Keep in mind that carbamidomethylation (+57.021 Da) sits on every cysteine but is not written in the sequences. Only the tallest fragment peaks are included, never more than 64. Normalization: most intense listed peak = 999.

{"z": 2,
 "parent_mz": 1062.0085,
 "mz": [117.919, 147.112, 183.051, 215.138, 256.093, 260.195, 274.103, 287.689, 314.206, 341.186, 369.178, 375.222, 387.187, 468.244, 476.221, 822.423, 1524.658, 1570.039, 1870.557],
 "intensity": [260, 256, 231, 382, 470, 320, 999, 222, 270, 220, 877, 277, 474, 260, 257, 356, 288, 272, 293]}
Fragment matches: 147.112 -> y1, 260.195 -> y2, 375.222 -> y3, 822.423 -> y6, 1524.658 -> y13, 274.103 -> b3, 387.187 -> b4, 256.093 -> b3-H2O, 369.178 -> b4-H2O, 468.244 -> b5-H2O, 215.138 -> int(TL), 314.206 -> int(TLV)
Candidate: GDTLVLGDMDGNLNFWDLK [highly likely]
PTMs: none
Share of listed intensity explained: 75%
Bond coverage: 7 of 18
From protein: WD repeat-containing protein 11 (WDR11, Q9BZH6)
Position in protein: 720-738
Protein's organism: Homo sapiens
Stretches of unproven order: G1-T3, V5-L6, G7-L13, N14-W16

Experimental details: The biological source of the sample is Homo sapiens. Affinity-based chemoproteomics was used to find protein targets of the G9a/GLP inhibitor UNC0638 and its inactive control UNC0737. A biotinylated UNC0638 analogue on streptavidin beads enriched binders from MCF7 or PBMC lysates pre-incubated with DMSO, UNC0638 or UNC0737 as competitors. Recorded for this sample: strain: MCF7; material: whole cell lysate; extract: affinity pull-down on immobilised UNC0965 (biotinylated UNC0638). Digestion of the proteins employed trypsin. What were the spectra measured on? Q Exactive. Fragment m/z values are singly charged equivalents where a charge could be assigned, and as recorded otherwise.